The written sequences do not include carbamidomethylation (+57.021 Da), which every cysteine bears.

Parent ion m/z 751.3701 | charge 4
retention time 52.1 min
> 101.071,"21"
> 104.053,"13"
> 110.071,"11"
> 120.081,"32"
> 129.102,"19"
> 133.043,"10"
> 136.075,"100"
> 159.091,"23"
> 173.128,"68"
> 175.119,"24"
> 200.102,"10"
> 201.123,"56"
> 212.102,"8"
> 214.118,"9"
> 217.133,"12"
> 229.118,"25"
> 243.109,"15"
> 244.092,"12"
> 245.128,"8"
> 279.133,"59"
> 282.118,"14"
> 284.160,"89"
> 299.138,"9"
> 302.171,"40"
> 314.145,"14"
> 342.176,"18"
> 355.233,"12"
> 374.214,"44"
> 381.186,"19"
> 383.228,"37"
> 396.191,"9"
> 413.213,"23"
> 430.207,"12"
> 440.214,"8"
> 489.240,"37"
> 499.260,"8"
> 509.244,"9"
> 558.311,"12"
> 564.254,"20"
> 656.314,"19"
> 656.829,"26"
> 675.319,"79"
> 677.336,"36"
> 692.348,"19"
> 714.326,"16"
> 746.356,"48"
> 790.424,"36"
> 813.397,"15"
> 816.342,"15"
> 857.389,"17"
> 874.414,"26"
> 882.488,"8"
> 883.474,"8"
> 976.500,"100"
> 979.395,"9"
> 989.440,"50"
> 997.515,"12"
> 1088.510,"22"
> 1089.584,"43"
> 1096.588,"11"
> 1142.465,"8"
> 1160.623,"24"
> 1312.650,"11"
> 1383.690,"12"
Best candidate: SLTVPFGQKPNIDVTDAMVDQAWDAQR 0.90
Chemical formula: C131H204N36O43S
Cleavages seen: 10 of 26
Protein match: Angiotensin-converting enzyme 2 (ACE2, Q9BYF1)
Organism: Homo sapiens
Measured neutral mass: 3001.451 Da
Peptide ends: one end was not made by the enzyme
Order not fixed by the main ion series: S1-L2, V4-M18, A25-Q26
Assigned peaks: immonium Q 101.071 | immonium M 104.053 | immonium F 120.081 | immonium W 159.091 | a2 173.128 | y1 175.119 | int. QA 200.102 | b2 201.123 | int. PN 212.102 | int. PF-CO 217.133 | int. ID 229.118 | int. DQ 244.092 | int. PF 245.128 | b3-H2O 284.160 | b3 302.171 | y3 374.214 | b4-H2O 383.228 | int. PFGQ 430.207 | int. PNID 440.214 | y4 489.240 | y5 675.319 | y6 746.356 | b15-H2O 2+ 790.424 | y7-NH3 857.389 | y7 874.414 | y8 989.440 | y9 1088.510

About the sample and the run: The biological source of the sample is Homo sapiens. The protease used was trypsin. The spectra come from Q Exactive HF, and fragmentation was by HCD.